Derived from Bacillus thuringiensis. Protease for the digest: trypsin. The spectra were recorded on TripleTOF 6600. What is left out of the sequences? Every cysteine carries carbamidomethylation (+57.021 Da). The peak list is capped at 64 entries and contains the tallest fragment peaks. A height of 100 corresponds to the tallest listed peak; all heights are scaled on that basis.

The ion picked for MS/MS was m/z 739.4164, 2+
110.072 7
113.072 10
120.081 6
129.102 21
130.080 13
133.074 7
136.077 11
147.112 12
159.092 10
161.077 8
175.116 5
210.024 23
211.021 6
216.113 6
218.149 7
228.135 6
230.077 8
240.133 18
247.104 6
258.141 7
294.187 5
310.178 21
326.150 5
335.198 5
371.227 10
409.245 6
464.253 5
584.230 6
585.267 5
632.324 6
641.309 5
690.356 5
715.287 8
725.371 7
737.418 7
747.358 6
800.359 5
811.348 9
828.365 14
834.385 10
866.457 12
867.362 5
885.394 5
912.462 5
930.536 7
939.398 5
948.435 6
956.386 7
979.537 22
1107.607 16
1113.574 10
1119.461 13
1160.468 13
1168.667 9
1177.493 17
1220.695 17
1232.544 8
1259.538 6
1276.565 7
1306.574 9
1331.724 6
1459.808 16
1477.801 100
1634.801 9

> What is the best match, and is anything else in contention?
EKLQLETNIVYK (prob. 99%)

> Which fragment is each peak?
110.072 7 ?
113.072 10 ?
120.081 6 ?
129.102 21 y1-18
130.080 13 ?
133.074 7 ?
136.077 11 Imm-Y
147.112 12 y1
159.092 10 ?
161.077 8 ?
175.116 5 ?
210.024 23 ?
211.021 6 ?
216.113 6 ?
218.149 7 ?
228.135 6 ?
230.077 8 ?
240.133 18 b2-18
247.104 6 ?
258.141 7 b2
294.187 5 ?
310.178 21 y2
326.150 5 ?
335.198 5 ?
371.227 10 b3
409.245 6 y3
464.253 5 ?
584.230 6 ?
585.267 5 ?
632.324 6 ?
641.309 5 ?
690.356 5 ?
715.287 8 ?
725.371 7 ?
737.418 7 y6
747.358 6 ?
800.359 5 ?
811.348 9 ?
828.365 14 ?
834.385 10 ?
866.457 12 y7
867.362 5 ?
885.394 5 ?
912.462 5 ?
930.536 7 ?
939.398 5 ?
948.435 6 ?
956.386 7 ?
979.537 22 y8
1107.607 16 y9
1113.574 10 ?
1119.461 13 ?
1160.468 13 ?
1168.667 9 b10
1177.493 17 ?
1220.695 17 y10
1232.544 8 ?
1259.538 6 ?
1276.565 7 ?
1306.574 9 ?
1331.724 6 b11
1459.808 16 ?
1477.801 100 ?
1634.801 9 ?

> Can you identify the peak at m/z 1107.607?
Ion: y9. m/z: 1107.607. Corresponds to the last 9 residues (QLETNIVYK), charge 1+.

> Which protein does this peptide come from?
Crystaline entomocidal protoxin (V9I1A5), residues 901 to 912; it is shared, with other genes numbering 9.